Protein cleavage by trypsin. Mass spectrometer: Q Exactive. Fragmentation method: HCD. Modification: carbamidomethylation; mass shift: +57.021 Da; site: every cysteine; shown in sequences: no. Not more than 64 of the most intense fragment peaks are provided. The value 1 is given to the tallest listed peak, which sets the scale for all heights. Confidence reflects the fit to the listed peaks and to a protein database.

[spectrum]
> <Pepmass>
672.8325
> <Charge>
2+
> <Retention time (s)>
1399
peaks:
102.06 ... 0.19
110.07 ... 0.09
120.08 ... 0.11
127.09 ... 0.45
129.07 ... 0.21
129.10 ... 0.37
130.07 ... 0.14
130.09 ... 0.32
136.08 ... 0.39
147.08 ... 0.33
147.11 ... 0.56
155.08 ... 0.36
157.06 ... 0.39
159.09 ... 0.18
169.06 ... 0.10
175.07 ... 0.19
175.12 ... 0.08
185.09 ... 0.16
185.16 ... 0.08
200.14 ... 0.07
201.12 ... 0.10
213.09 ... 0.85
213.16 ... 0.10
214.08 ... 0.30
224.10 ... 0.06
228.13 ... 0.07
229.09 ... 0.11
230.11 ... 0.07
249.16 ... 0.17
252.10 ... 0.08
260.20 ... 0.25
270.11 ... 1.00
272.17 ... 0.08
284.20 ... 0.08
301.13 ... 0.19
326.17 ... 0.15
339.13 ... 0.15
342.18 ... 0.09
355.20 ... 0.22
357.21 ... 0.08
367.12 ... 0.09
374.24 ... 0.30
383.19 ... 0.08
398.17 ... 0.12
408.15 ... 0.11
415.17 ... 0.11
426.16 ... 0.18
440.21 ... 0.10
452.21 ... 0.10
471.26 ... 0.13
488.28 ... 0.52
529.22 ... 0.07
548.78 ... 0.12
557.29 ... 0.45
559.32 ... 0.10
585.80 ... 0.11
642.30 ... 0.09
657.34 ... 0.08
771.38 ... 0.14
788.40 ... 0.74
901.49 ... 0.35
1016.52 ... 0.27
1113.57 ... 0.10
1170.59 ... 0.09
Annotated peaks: 127.09 GP-CO internal, 129.10 y1-H2O, 130.09 y1-NH3, 147.08 a2, 147.11 y1, 155.08 GP internal, 157.06 b2-H2O, 159.09 immonium W, 175.07 b2, 185.09 PD-CO internal, 200.14 LN-CO internal, 213.09 PD internal, 214.08 b3-H2O, 228.13 LN internal, 229.09 NN internal, 260.20 y2, 270.11 GPD internal, 301.13 NW internal, 326.17 PDL internal, 342.18 NNL internal, 357.21 y3-NH3, 374.24 y3, 383.19 GPDL internal, 415.17 NWN internal, 426.16 b5-H2O, 440.21 PDLN internal, 471.26 y4-NH3, 488.28 y4, 529.22 NWNN internal, 548.78 y9-NH3 2+, 557.29 y9 2+, 585.80 y10 2+, 657.34 y5-NH3, 771.38 y6-NH3, 788.40 y6, 901.49 y7, 1016.52 y8, 1113.57 y9, 1170.59 y10
Best hit: SSGPDLNWNNLK
Estimated probability: 0.99
PTMs: none; Precursor mass error: +2.6 ppm; Explained intensity: 77%; Bonds covered: 9 of 11; Observed mass: 1343.650 Da; Order taken from the database: N7-W8